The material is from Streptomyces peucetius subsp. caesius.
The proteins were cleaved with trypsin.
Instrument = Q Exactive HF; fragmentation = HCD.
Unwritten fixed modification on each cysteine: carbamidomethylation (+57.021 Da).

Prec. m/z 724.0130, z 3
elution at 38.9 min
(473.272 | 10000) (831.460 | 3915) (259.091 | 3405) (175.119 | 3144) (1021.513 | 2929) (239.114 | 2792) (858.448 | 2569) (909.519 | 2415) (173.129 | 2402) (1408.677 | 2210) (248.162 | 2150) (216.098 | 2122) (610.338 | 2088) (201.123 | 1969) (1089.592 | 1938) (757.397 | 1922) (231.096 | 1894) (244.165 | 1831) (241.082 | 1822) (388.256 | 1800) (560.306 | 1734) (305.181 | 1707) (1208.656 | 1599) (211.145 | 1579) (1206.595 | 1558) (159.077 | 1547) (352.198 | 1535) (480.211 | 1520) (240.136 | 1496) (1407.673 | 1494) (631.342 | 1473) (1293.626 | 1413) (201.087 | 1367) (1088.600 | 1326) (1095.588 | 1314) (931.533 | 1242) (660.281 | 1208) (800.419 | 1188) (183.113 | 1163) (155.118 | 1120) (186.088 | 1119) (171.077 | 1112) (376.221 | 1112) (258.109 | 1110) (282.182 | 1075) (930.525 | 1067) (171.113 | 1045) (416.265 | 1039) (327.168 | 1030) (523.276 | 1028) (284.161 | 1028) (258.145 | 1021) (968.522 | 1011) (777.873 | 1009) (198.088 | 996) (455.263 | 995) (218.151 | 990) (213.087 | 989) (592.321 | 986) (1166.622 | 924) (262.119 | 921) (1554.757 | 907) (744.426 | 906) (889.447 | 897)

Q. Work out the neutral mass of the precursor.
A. Neutral mass = 3 × (m/z − 1.00728) = 2169.017 Da.

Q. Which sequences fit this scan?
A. LSTGGAEFNSGQYTFHPAGTK
Est. probability: 99%

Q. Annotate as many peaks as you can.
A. 248.162 = y_2; 305.181 = y_3; 376.221 = y_4; 473.272 = y_5; 610.338 = y_6; 757.397 = y_7; 858.448 = y_8; 1021.513 = y_9; 1206.595 = y_11; 1293.626 = y_12; 1407.673 = y_13; 1554.757 = y_14; 777.873 = y_14++; 201.123 = b_2; 455.263 = y_5-H2O; 592.321 = y_6-H2O; 183.113 = b_2-H2O; 284.161 = b_3-H2O; 173.129 = a_2; 186.088 = internal GGA; 198.088 = internal TGG-H2O; 216.098 = internal TGG; 258.109 = internal GAE; 327.168 = internal PAGT; 1408.677 = y_13 isotope
Likely co-fragmented peptide: THLGEPLPADLGAR (2+), giving 175.119 = y_1; 239.114 = b_2; 352.198 = b_3; 416.265 = y_4; 909.519 = y_9; 1095.588 = y_11